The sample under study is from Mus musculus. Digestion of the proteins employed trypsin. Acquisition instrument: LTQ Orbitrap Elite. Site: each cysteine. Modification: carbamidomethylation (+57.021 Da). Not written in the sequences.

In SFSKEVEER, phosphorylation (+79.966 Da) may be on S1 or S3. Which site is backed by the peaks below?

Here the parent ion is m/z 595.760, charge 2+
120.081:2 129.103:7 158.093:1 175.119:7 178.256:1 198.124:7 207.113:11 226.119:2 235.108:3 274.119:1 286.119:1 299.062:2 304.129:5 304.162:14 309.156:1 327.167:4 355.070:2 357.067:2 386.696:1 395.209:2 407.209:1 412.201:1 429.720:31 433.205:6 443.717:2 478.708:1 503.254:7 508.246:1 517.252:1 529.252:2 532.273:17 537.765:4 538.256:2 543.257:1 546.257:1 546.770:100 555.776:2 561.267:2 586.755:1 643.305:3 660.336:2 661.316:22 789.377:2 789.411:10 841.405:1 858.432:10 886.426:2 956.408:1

It sits on S3: SFS(ph)KEVEER. S3 fits b2 at 235.108, y7^2 at 478.708 and y7 at 956.408; the alternative, S1, fails to.

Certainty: 99%
What each peak is: 120.081 imm. F; 158.093 y1-NH3; 175.119 y1; 207.113 a2; 235.108 b2; 304.129 b3-H3PO4; 304.162 y2; 386.696 y6-NH3^2; 395.209 y6^2; 429.720 y7-H3PO4^2; 433.205 y3; 478.708 y7^2; 503.254 y8-H3PO4^2; 532.273 y4; 546.770 precursor-H3PO4^2; 561.267 b5-H3PO4; 586.755 precursor-H2O^2; 643.305 y5-H2O; 660.336 b6-H3PO4; 661.316 y5; 789.377 b7-H3PO4; 789.411 y6; 858.432 y7-H3PO4; 956.408 y7